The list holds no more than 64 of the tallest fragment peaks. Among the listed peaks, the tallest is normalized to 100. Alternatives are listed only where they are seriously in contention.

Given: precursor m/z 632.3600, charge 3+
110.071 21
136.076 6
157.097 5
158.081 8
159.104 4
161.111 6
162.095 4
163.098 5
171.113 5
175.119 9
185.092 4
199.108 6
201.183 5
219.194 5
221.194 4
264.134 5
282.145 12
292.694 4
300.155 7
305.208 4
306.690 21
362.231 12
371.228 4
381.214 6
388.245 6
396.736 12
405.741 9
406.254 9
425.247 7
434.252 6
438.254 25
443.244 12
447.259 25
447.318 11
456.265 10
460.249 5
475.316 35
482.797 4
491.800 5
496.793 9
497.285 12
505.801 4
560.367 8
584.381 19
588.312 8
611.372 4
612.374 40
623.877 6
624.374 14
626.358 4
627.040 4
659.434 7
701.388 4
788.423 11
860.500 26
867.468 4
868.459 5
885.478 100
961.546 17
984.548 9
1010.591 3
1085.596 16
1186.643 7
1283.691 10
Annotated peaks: 110.071 H immonium, 157.097 int. PS-CO, 171.113 int. PT-CO, 175.119 y1, 185.092 int. PS, 199.108 int. PT, 282.145 int. PTT-H2O, 300.155 int. PTT, 306.690 b3++, 362.231 b1, 396.736 b5-H2O++, 405.741 b5++, 443.244 y8++, 447.259 b6-H2O++, 447.318 a2, 456.265 b6++, 460.249 y4, 475.316 b2, 496.793 b7-H2O++, 505.801 b7++, 584.381 a3, 588.312 y5, 612.374 b3, 626.358 precursor-H2O+++, 701.388 y6, 788.423 y7, 867.468 y8-H2O, 868.459 y8-NH3, 885.478 y8, 984.548 y9, 1010.591 b7, 1085.596 y10, 1186.643 y11, 1283.691 y12
Hits: {"(itraq8)-GLHPTTVPSLQTPSR": 0.99}
Chemical formula: C76[13C]7H139N24[15N]O25
Theoretical neutral mass: 1894.0579 Da
Precursor mass error: +0.1 ppm
Intensity explained: 67%
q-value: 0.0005
Protein match: Uncharacterized protein (PTTT1_LOCUS33043, A0A8J9T9E8)
Residues whose order the peaks leave open: T12-S14

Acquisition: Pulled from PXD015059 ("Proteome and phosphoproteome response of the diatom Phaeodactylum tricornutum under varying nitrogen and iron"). Species: Phaeodactylum tricornutum. For digestion, trypsin was used. The mass spectrometer used for acquisition was LTQ Orbitrap Velos.